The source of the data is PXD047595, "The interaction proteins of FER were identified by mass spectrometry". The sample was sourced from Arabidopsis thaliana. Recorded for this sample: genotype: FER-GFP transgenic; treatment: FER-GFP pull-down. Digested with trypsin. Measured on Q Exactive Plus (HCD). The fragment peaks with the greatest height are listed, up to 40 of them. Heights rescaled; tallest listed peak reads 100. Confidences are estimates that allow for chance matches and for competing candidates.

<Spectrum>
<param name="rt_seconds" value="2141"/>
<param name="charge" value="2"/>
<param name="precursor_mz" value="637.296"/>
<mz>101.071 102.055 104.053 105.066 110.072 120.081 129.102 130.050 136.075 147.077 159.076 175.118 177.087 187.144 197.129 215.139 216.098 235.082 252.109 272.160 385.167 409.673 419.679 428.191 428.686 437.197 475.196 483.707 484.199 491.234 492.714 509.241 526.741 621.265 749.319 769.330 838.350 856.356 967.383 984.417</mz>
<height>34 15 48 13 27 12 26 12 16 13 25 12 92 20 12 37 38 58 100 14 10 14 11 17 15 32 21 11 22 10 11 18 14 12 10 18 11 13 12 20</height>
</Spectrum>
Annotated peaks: {"177.087": "y2", "252.109": "b2", "509.241": "b4", "769.330": "b6", "385.167": "b6^2", "856.356": "b7", "428.686": "b7^2", "984.417": "b8", "492.714": "b8^2", "159.076": "y2-18", "272.160": "y3-18", "235.082": "b2-17", "491.234": "b4-18", "621.265": "b5-17", "838.350": "b7-18", "419.679": "b7-18^2", "967.383": "b8-17", "483.707": "b8-18^2", "484.199": "b8-17^2", "187.144": "internal LT-28", "197.129": "internal LT-18", "215.139": "internal LT", "216.098": "internal SQ", "101.071": "imm(Q)", "102.055": "imm(E)", "104.053": "imm(M)", "110.072": "imm(H)"}
Putative peptide: NHKEEMSQLTG (very high)
Explained intensity: 77% | Bonds covered: 6 of 10 | Protein match: Keratin, type I cytoskeletal 9 (KRT9, P35527) | Protein's organism: Homo sapiens | Neutral mass: 1272.577 Da | Cleavage: one end was not made by the enzyme